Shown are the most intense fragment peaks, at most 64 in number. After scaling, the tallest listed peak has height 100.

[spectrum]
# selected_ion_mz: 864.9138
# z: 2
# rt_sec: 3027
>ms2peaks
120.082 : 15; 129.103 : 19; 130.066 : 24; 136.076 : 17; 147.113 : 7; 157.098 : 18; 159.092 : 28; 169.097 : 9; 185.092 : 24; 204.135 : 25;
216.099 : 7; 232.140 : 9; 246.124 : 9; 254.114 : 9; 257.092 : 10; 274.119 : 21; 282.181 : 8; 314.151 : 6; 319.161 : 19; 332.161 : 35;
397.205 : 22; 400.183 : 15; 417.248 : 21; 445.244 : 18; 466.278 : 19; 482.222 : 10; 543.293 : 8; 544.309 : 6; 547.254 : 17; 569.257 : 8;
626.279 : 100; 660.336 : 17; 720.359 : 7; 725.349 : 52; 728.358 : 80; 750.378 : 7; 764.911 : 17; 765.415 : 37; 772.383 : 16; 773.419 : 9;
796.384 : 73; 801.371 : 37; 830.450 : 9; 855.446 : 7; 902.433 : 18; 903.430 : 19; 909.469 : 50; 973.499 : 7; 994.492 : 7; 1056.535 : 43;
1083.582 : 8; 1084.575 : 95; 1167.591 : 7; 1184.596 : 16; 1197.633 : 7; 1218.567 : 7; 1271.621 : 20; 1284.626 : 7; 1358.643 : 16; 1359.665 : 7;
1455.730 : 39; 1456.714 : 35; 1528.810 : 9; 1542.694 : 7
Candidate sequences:
- WSPSSQFLAVGSYDGK (confidence 0.99)
Modified residues: none | Error: -1.4 ppm | Intensity explained: 52% | Bonds covered: 13 of 15 | Protein: WD repeat-containing protein WRAP73 (WRAP73, Q9P2S5) | Residues: 231-246 | Taxon: Homo sapiens | Residues whose order the peaks leave open: W1-S2, P3-S4
Ions assigned:
m/z 120.082: imm. F
m/z 129.103: y1-H2O
m/z 136.076: imm. Y
m/z 147.113: y1
m/z 157.098: internal VG
m/z 159.092: imm. W
m/z 185.092: internal SP
m/z 204.135: y2
m/z 216.099: internal SQ
m/z 246.124: a2
m/z 274.119: b2
m/z 319.161: y3
m/z 400.183: internal PSSQ
m/z 482.222: y4
m/z 547.254: internal PSSQF
m/z 569.257: y5
m/z 626.279: y6
m/z 660.336: internal PSSQFL
m/z 725.349: y7
m/z 728.358: y14^2+
m/z 796.384: y8
m/z 909.469: y9
m/z 1056.535: y10
m/z 1184.596: y11
m/z 1271.621: y12

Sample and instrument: The sample was obtained from Homo sapiens. Frag. method: HCD.